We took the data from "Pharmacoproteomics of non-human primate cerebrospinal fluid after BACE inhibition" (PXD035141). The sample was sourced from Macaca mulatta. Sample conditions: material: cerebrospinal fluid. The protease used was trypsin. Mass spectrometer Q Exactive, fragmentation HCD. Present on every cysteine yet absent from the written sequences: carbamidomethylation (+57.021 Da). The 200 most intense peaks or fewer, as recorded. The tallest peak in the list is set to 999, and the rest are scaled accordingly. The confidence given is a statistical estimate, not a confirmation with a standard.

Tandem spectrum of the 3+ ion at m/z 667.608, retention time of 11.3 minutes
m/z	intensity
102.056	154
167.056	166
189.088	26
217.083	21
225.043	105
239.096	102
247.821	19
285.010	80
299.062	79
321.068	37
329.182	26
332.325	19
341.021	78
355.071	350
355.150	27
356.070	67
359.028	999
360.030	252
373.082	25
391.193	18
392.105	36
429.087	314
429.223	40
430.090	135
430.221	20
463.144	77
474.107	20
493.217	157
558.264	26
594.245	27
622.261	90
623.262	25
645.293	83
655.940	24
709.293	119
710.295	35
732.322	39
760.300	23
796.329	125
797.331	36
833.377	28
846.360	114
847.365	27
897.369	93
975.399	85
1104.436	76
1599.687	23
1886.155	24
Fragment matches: 493.217 y4; 622.261 y5; 709.293 y6; 355.150 y6++; 796.329 y7; 897.369 y8; 329.182 b3; 846.360 b8; 975.399 b9; 1104.436 b10; 429.223 y4-CH4SO; 558.264 y5-CH4SO; 645.293 y6-CH4SO; 732.322 y7-CH4SO; 833.377 y8-CH4SO; 594.245 b11-H2O++; 102.056 imm(E); 623.262 y5 M+1; 710.295 y6 M+1; 797.331 y7 M+1; 847.365 b8 M+1
Best hit: KAENSSNDEETSSEGNM[+15.9949]R
Probability correct: 90%
Other contenders: none in contention
Molecular formula: C74H121N25O38S; Calculated monoisotopic mass: 1999.8025 Da; Bond coverage: 8 of 17